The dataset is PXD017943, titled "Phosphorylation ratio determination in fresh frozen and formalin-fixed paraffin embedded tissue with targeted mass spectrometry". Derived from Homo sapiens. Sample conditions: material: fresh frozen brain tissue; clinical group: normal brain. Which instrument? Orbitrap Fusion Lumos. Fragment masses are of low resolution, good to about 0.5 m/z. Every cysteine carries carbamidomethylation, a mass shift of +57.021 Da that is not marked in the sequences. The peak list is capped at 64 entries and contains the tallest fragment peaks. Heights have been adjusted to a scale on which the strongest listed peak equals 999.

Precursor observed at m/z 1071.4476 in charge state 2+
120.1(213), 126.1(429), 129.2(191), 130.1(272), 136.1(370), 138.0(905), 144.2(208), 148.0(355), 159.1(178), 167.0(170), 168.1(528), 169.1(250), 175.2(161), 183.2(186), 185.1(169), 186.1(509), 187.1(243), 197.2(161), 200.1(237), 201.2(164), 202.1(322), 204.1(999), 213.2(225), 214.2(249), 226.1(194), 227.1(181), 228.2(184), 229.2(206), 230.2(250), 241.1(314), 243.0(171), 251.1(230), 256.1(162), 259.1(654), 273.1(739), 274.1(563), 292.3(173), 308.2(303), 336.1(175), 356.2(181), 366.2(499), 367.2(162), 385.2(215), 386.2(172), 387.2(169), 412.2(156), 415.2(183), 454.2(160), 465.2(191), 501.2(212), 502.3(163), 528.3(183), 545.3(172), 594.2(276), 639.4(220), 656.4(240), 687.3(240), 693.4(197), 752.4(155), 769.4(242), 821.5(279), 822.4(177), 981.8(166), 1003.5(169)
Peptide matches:
1. NLQDGQISDTGDLGEDIAS(+79.97)N | 0.90
Modifications: phosphorylation on S19; Chemical formula: C82H133N24O41P; Explained intensity: 19%; Bonds covered: 5 of 19; Stretches of unproven order: N1-L2, D4-G5, S8-N20
Marked peaks:
a2: 200.1
y2-H3PO4: 202.1
b2: 228.2
y3-H3PO4: 273.1
b3: 356.2
b4-NH3: 454.2
y5-H3PO4: 501.2
b5: 528.3
b6-NH3: 639.4
b6: 656.4
y7-H3PO4: 687.3
b7-NH3: 752.4
b7: 769.4